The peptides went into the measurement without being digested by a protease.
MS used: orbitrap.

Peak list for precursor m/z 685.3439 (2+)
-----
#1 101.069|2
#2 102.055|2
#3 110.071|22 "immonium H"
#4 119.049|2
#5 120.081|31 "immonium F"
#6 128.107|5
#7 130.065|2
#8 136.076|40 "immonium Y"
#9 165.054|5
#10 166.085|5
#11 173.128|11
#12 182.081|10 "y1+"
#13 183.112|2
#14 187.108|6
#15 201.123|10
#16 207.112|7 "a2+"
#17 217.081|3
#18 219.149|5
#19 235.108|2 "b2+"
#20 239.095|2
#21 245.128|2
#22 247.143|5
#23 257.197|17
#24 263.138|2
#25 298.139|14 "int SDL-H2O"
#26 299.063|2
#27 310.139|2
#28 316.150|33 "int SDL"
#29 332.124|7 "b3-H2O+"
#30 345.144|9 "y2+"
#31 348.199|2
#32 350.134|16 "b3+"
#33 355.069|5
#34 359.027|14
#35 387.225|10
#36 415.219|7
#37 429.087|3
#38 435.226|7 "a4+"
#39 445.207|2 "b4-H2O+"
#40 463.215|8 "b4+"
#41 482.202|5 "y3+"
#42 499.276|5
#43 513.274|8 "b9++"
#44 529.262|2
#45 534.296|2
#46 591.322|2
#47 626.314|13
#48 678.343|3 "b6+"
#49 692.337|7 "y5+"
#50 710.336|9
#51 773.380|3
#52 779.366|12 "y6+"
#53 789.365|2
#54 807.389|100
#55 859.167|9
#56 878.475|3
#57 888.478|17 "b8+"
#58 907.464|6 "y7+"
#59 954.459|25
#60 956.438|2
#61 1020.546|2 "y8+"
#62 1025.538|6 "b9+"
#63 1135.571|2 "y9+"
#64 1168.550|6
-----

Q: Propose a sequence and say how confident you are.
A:
- FSDLKSPLHYY (prob. 99%)

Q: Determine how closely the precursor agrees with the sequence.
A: Taking 685.3430 as the calculated m/z, the error equals +1.3 ppm.

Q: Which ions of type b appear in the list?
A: b2, b3, b4, b6, b8 and b9.